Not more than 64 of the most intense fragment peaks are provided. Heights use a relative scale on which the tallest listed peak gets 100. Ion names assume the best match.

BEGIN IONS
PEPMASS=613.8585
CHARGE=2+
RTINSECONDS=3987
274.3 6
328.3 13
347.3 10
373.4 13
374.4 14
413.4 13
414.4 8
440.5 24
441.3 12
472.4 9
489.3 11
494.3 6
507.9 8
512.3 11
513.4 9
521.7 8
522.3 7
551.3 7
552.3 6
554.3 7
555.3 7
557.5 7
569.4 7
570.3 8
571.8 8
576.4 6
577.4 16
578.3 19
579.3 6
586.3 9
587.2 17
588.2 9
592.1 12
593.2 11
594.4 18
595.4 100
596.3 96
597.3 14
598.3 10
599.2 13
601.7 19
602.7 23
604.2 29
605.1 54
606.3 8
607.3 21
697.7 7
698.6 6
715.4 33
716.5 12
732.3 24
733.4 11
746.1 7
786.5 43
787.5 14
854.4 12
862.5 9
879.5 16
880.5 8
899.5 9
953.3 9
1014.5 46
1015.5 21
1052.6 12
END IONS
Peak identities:
- y(2) +VR, 274.3
- y(3) +V, 373.4
- y(4) +V, 472.4
- y(5) +D, 587.2
- y(6) +Q, 715.4
- y(7) +A, 786.5
- y(8) +I, 899.5
- y(9) +D, 1014.5
- y(9)++, 507.9
- y(10)++ +V, 557.5
- b(3) +LVD, 328.3
- b(5) +IA, 512.3
- b(8) +QDV, 854.4
- b(10) +VV, 1052.6
- y(5)-H2O, 569.4
- y(5)-NH3, 570.3
- b(5)-H2O, 494.3
- a(4), 413.4
- prec-H2O++, 605.1
- y(6) isotope, 716.5
- y(7) isotope, 787.5
- y(9) isotope, 1015.5
Likeliest peptide: LVDIAQDVVVR (confidence 99%)
Modified residues: none | Calculated monoisotopic mass: 1225.7030 Da | Explained intensity: 36% | Bonds covered: 10 of 10 | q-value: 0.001 | Source protein: DNA-directed RNA polymerase subunit beta' (rpoC, O51349) | Protein's organism: Borreliella burgdorferi | Measured neutral mass: 1225.702 Da | Residues the ladder does not order: none

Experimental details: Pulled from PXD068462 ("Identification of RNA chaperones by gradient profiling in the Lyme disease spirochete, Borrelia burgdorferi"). Derived from Borreliella burgdorferi. Peptides were produced with trypsin as the protease. Instrument: LTQ Orbitrap Velos; fragmentation: CID. Low-resolution MS/MS; allow 0.5 m/z on fragment masses.